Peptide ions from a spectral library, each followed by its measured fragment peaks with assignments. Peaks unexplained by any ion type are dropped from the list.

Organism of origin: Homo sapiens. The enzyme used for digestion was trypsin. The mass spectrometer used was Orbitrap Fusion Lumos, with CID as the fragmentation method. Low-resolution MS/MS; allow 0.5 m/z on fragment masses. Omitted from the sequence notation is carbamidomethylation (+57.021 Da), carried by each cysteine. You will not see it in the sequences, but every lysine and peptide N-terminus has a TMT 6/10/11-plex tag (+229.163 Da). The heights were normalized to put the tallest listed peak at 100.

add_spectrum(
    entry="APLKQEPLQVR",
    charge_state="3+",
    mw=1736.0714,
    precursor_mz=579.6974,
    ms2=[
    (301.2,25,"b1"),
    (498.9,36,"b5++"),
    (554.5,13,"b6-H2O++"),
    (563.3,77,"b6++"),
    (573.9,23,"p-H2O+++"),
    (612.4,63,"y5"),
    (613.4,13,"y5 M+1"),
    (668.5,21,"b8++"),
    (719.1,100,"y10++"),
    (732.5,49,"b9++"),
    (781.8,22,"b10++")
]
)
Probability correct: 0.99

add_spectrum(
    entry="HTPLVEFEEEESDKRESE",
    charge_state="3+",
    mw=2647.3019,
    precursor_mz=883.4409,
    ms2=[
    (367.2,10,"b1"),
    (439.4,100,"y5++"),
    (468.3,12,"b2"),
    (540.5,14,"y7++"),
    (605.0,13,"y8++"),
    (669.5,19,"y9++"),
    (725.0,8,"y10-H2O++"),
    (733.9,15,"y10++"),
    (777.6,8,"b5"),
    (805.6,24,"b16+++"),
    (834.7,13,"b17+++"),
    (871.7,14,"y12++"),
    (936.7,7,"y13++"),
    (986.3,10,"y14++"),
    (1091.4,94,"y16++"),
    (1132.8,8,"y17-H2O++"),
    (1771.9,15,"b13"),
    (1772.9,19,"b13 M+1")
]
)
Probability correct: 0.99